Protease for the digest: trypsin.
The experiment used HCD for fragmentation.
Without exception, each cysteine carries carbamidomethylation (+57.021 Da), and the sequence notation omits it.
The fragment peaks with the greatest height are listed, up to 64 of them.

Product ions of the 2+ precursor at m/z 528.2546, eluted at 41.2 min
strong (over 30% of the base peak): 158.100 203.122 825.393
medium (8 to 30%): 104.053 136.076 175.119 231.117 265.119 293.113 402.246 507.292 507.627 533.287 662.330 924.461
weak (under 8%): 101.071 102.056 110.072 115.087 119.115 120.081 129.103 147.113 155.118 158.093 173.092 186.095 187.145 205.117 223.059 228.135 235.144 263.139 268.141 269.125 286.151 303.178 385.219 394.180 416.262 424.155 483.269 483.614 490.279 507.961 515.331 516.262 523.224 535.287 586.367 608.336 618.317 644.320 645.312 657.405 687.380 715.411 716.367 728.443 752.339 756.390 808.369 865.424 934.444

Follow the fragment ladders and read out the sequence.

The uncharged mass of the precursor at m/z 528.2546 (2+) is 1054.495 Da.

y series, C-terminal residue first, counted from water plus a proton (19.018):
y1 175.119: +156.101 = R
y2 303.178: +128.059 = Q
y3 402.246: +99.068 = V
y4 533.287: +131.041 = M
y5 662.330: +129.043 = E
y6 825.393: +163.063 = Y
y7 924.461: +99.068 = V
Step from the last y ion to MH+: 131.04 = M

b ions, from the N-terminus, starting at a proton (1.007):
b2 231.117: +230.110 = tentatively E + T, or M + V, order unknown
b3 394.180: +163.063 = Y
b4 523.224: +129.044 = E

This spectrum was matched to MVYEMVQR, which has a computed mass of 1054.494 Da.

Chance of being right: 99%
Identified fragments: 175.119 y1 | 303.178 y2 | 402.246 y3 | 533.287 y4 | 662.330 y5 | 825.393 y6 | 924.461 y7 | 231.117 b2 | 394.180 b3 | 523.224 b4 | 158.093 y1-NH3 | 286.151 y2-NH3 | 385.219 y3-NH3 | 516.262 y4-NH3 | 644.320 y5-H2O | 808.369 y6-NH3 | 203.122 a2 | 228.135 int(VQ) | 235.144 int(VY-CO) | 263.139 int(VY) | 265.119 int(YE-CO) | 293.113 int(YE) | 424.155 int(YEM) | 101.071 imm(Q) | 102.056 imm(E) | 104.053 imm(M) | 136.076 imm(Y)